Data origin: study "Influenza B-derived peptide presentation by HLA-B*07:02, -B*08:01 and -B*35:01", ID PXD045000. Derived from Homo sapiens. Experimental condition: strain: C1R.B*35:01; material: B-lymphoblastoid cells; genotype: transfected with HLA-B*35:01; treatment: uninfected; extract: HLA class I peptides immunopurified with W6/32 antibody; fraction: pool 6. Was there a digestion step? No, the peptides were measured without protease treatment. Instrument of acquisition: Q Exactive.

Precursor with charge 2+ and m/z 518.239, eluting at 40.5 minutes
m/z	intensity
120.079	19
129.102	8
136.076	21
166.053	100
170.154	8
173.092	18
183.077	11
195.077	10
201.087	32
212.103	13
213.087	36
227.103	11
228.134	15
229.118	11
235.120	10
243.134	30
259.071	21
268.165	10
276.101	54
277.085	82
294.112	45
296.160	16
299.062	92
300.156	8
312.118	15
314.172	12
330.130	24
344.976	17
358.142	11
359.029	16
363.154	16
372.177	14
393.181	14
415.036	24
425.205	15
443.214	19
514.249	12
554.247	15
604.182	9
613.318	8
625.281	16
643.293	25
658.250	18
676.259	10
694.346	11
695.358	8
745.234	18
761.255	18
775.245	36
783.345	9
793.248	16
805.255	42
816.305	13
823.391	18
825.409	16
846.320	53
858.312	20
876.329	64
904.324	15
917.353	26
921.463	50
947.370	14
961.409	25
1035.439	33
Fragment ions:
- 166.053: y1
- 277.085: y2-NH3
- 276.101: y2-H2O
- 294.112: y2
- 201.087: b2
- 643.293: b6
- 330.130: int(EEA)
- 443.214: b4
- 173.092: a2
- 625.281: b6-H2O
- 296.160: b3-H2O
- 425.205: b4-H2O
- 554.247: b5-H2O
- 312.118: int(EEA-H2O)
- 372.177: int(LEE)
- 393.181: y3
- 314.172: b3
- 183.077: b2-H2O
- 300.156: int(EAV)
Top hit: EALEEAVQM(+15.99) 99%
Chemical formula: C42H70N10O18S
Backbone bonds with an ion: 6 of 8
Protein: Talin-1 (TLN1, Q9Y490)
Species: Homo sapiens
Measured neutral mass: 1034.463 Da
Residues the ladder does not order: E1-A2, E5-A6